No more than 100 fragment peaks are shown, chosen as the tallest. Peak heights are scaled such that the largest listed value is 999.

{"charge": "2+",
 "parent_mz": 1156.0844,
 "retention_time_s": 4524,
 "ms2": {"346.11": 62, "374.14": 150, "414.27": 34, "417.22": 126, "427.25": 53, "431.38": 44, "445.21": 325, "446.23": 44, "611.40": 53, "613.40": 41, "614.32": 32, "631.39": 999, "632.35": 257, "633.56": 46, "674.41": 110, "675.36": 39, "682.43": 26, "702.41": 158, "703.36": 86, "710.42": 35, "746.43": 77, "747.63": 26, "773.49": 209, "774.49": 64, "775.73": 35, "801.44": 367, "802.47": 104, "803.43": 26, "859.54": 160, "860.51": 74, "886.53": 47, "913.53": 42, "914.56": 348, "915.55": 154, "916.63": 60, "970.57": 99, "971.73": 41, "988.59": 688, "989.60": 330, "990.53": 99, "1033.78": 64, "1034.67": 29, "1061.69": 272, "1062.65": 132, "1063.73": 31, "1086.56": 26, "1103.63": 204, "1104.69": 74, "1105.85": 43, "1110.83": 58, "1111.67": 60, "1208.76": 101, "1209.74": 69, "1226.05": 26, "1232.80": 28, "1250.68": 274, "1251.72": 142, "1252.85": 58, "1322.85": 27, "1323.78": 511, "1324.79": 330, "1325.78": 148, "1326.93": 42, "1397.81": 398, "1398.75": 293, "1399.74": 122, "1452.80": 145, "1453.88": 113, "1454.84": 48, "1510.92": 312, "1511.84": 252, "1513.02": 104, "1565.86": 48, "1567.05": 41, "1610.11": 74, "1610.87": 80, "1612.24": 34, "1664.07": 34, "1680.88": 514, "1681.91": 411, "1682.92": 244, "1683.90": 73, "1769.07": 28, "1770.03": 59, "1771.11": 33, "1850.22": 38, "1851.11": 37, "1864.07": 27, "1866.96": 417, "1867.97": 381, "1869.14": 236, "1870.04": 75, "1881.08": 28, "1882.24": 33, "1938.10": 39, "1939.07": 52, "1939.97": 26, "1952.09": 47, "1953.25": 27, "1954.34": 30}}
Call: [+229.1629]-GSAPC[+57.0215]VLFFDELDSIAGQR
Confidence: high
Chemical formula: C99[13C]4H160N25[15N]O32S
Monoisotopic mass: 2310.1517 Da
Precursor error: +1.1 ppm
Cleavages seen: 14 of 18
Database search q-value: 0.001
Measured neutral mass: 2310.154 Da
What each peak is:
| m/z | ion |
|---|---|
| 431.38 | y4 |
| 631.39 | y6 +SI |
| 746.43 | y7 +D |
| 859.54 | y8 +L |
| 988.59 | y9 +E |
| 1103.63 | y10 +D |
| 1250.68 | y11 +F |
| 1397.81 | y12 +F |
| 1510.92 | y13 +L |
| 1770.03 | y15 +C[+57.0215]V |
| 1866.96 | y16 +P |
| 1938.10 | y17 +A |
| 374.14 | b2 +[+229.1629]-GS |
| 445.21 | b3 +A |
| 702.41 | b5 +PC[+57.0215] |
| 801.44 | b6 +V |
| 914.56 | b7 +L |
| 1061.69 | b8 +F |
| 1208.76 | b9 +F |
| 1323.78 | b10 +D |
| 1452.80 | b11 +E |
| 1565.86 | b12 +L |
| 1680.88 | b13 +D |
| 1881.08 | b15 +SI |
| 1952.09 | b16 +A |
| 414.27 | y4-NH3 |
| 613.40 | y6-H2O |
| 970.57 | y9-H2O |
| 1086.56 | y10-NH3 |
| 1232.80 | y11-H2O |
| 427.25 | b3-H2O |
| 417.22 | a3 |
| 674.41 | a5 |
| 773.49 | a6 |
| 886.53 | a7 |
| 1033.78 | a8 |
| 446.23 | b3 13C |
| 632.35 | y6 13C |
| 703.36 | b5 13C |
| 747.63 | y7 13C |
| 802.47 | b6 13C |
| 860.51 | y8 13C |
| 915.55 | b7 13C |
| 971.73 | y9-H2O 13C |
| 989.60 | y9 13C |
| 1062.65 | b8 13C |
| 1104.69 | y10 13C |
| 1209.74 | b9 13C |
| 1251.72 | y11 13C |
| 1324.79 | b10 13C |
| 1398.75 | y12 13C |
| 1453.88 | b11 13C |
| 1511.84 | y13 13C |
| 1567.05 | b12 13C |
| 1681.91 | b13 13C |
| 1771.11 | y15 13C |
| 1867.97 | y16 13C |
| 1882.24 | b15 13C |
| 1939.07 | y17 13C |
| 1953.25 | b16 13C |

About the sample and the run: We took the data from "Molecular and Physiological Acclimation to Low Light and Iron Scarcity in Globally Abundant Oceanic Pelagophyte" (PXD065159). This sample is of Pelagomonas calceolata origin. Enzyme: trypsin. MS instrument: LTQ Orbitrap Velos | fragmentation: CID. Fragment masses are of low resolution, good to about 0.5 m/z.